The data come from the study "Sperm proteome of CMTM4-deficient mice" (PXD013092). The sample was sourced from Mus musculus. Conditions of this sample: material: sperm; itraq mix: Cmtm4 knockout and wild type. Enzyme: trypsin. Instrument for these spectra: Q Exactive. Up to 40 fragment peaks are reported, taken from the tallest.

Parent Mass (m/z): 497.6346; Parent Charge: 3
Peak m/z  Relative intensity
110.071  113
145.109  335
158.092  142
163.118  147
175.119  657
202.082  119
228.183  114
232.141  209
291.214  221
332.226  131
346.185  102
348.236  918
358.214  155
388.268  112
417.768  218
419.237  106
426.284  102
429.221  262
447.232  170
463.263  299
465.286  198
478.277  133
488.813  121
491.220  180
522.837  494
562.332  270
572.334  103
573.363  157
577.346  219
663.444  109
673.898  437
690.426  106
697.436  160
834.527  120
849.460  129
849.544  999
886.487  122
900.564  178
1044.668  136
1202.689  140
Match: [+144.1021]-SNTPIK[+144.1021]VDGK[+144.1021]
Confidence: confident, 99%
Competing matches: none
Modified residues: an iTRAQ 4-plex tag on the N-terminus, an iTRAQ 4-plex tag on K6 and an iTRAQ 4-plex tag on K10; Calculated mass: 1489.8830 Da; Precursor error: -0.7 ppm; Share of listed intensity explained: 49%; Cleavages seen: 8 of 9; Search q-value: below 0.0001; Residues the ladder does not order: P4-I5
What each peak is: 145.11 = tag ion; 232.14 = b1; 291.21 = y1; 346.19 = b2; 348.24 = y2; 417.77 = y5(2+); 419.24 = a3; 429.22 = b3-H2O; 447.23 = b3; 463.26 = y3; 465.29 = b6(2+); 522.84 = y7(2+); 562.33 = y4; 572.33 = b8(2+); 573.36 = y8(2+); 697.44 = PIK[+144.1021]VD internal; 834.53 = y5; 1044.67 = y7